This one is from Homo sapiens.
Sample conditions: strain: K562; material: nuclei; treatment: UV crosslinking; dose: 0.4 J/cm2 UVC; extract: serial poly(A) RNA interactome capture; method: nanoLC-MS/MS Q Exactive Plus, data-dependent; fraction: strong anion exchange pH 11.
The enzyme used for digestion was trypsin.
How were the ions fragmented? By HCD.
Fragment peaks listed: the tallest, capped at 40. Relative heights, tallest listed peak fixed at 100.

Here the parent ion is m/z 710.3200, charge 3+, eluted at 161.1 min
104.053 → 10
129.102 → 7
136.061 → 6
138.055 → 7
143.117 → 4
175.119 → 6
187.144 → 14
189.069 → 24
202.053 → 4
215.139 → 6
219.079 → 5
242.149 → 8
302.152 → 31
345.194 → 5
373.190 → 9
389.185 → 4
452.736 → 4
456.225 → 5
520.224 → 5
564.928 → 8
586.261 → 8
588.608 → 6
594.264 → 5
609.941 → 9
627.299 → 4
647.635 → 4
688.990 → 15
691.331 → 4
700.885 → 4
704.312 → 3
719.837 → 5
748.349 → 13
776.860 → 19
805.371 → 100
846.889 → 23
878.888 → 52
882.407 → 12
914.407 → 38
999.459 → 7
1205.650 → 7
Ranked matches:
- MGLAM(ox)GGGGGASFDRAIEMER: secure
Elemental formula: C86H141N27O30S3
Calculated monoisotopic mass: 2127.9500 Da
Precursor error: -5.5 ppm
Explained intensity: 83%
Backbone bonds with an ion: 12 of 20
Taxon: Homo sapiens
Observed mass: 2127.938 Da
Order taken from the database: G10-A11, S12-D14, R15-E20
Fragment annotation:
104.053,imm M
175.119,y1
189.069,b2
219.079,int(AM(ox))
242.149,int(GLA)
302.152,b3
345.194,a4
373.190,b4
389.185,int(GLAM(ox))
452.736,y7++
456.225,b5-CH4SO
520.224,b5
609.941,y18+++
627.299,y10++
647.635,y19+++
688.990,prec-CH4SO+++
691.331,y12++
704.312,prec-H2O+++
719.837,y13++
748.349,y14++
776.860,y15++
805.371,y16++
846.889,y17-CH4SO++
878.888,y17++
882.407,y18-CH4SO++
914.407,y18++
999.459,y20++